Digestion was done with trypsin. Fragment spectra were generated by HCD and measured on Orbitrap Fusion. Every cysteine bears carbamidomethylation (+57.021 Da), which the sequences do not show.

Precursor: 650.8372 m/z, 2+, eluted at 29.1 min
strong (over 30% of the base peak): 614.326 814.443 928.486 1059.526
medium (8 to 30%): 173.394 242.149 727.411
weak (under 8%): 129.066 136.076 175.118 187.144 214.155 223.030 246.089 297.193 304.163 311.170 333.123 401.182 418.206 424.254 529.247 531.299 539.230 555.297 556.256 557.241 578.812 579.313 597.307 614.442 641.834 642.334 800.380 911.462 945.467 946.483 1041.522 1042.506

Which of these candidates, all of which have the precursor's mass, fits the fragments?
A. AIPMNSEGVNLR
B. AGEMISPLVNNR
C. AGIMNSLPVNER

C, peptide AGIMNSLPVNER.

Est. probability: 0.99
Fragment matches: 175.12 y1, 304.16 y2, 418.21 y3, 614.33 y5, 727.41 y6, 814.44 y7, 928.49 y8, 1059.53 y9, 129.07 b2, 242.15 b3, 401.18 y3-17, 911.46 y8-17, 1041.52 y9-18, 1042.51 y9-17, 556.26 b6-18, 557.24 b6-17, 214.16 a3, 641.83 precursor-18^2, 246.09 internal-MN, 311.17 internal-PVN, 333.12 internal-MNS, 424.25 internal-LPVN, 642.33 precursor-18^2 iso1